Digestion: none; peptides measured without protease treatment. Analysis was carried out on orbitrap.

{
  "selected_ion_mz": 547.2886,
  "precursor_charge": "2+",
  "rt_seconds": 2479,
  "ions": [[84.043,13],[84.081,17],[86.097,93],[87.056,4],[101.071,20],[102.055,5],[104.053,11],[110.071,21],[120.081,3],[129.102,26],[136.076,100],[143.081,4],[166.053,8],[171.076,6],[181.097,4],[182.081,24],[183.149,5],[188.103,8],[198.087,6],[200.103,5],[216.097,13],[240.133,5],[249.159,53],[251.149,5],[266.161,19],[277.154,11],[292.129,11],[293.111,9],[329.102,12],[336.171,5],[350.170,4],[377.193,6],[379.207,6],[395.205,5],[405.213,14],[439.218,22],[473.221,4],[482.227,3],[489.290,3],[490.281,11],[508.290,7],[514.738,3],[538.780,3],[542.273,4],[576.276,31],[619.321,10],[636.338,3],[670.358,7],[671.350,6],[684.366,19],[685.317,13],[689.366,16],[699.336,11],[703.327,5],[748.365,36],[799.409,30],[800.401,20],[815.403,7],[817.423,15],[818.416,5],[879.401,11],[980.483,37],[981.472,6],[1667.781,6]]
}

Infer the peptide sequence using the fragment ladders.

Neutral precursor mass: 1092.563 Da, from m/z 547.2886 at charge 2+.

y ladder from the C-terminus, baseline water + proton = 19.018:
y1 182.081: +163.063 = Y
y3 439.218: +257.137 = possibly E + K, or R + T
y4 576.276: +137.058 = H
y5 689.366: +113.090 = L/I
y6 817.423: +128.057 = Q
y7 980.483: +163.060 = Y
Final y -> MH+: 113.09 = L/I

b-ion ladder, read starting at the N-terminus, from a single proton (1.007):
b2 277.154: +276.147 = possibly L/I + Y
b3 405.213: +128.059 = Q

Putting the steps together: LYQLH[gap 257.137]Y. This is not a full sequence. Each L may be isoleucine.

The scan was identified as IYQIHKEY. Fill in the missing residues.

257.137: KE, 257.138 by calculation
Calculated mass 1092.560 Da; observed 1092.563 Da.

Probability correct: 99%
Peak assignments:
84.08: imm(K-NH3)
86.10: imm(L/I)
101.07: imm(Q)
102.06: imm(E)
110.07: imm(H)
136.08: imm(Y)
182.08: y1
249.16: a2
251.15: internal IH
266.16: internal HK
277.15: b2
292.13: internal YQ
293.11: y2-H2O
377.19: internal HKE-H2O
379.21: internal QIH
395.21: internal HKE
405.21: b3
439.22: y3
482.23: y7-NH3++
508.29: internal IHKE
542.27: internal YQIH
576.28: y4
671.35: y5-H2O
689.37: y5
799.41: y6-H2O
817.42: y6
980.48: y7